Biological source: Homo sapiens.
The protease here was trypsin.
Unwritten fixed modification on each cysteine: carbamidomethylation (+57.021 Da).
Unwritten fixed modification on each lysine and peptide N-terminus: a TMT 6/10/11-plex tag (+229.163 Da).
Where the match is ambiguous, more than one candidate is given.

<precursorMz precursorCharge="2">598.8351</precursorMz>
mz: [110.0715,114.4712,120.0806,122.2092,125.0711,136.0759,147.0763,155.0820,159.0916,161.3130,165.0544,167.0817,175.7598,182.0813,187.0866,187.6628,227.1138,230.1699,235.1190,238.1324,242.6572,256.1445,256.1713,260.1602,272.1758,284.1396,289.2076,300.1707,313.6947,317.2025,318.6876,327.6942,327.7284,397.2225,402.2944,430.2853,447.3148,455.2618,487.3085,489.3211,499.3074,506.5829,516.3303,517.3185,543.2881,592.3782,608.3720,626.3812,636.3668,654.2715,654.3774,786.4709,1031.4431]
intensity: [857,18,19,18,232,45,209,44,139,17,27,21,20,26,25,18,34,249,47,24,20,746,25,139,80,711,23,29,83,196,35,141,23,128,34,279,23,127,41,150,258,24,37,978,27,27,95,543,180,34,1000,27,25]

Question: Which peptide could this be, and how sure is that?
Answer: {"SLSHPWLQ": "95%"}

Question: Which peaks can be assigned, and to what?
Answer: [(147.08, "y1"), (260.16, "y2"), (543.29, "y4"), (317.20, "b1"), (430.29, "b2"), (517.32, "b3"), (654.38, "b4"), (327.69, "b4²⁺"), (499.31, "b3-H2O"), (636.37, "b4-H2O"), (318.69, "b4-H2O²⁺"), (289.21, "a1"), (402.29, "a2"), (489.32, "a3"), (626.38, "a4"), (235.12, "int(HP)"), (256.14, "int(PW-CO)"), (272.18, "int(WL-CO)"), (284.14, "int(PW)"), (300.17, "int(WL)"), (397.22, "int(PWL)"), (110.07, "imm(H)"), (159.09, "imm(W)"), (230.17, "intact tag")]

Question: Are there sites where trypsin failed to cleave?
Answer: Missed sites: 0.

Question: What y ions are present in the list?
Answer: y1, y2 and y4.

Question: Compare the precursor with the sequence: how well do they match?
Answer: Calculated m/z 598.8349 implies an error of +0.3 ppm.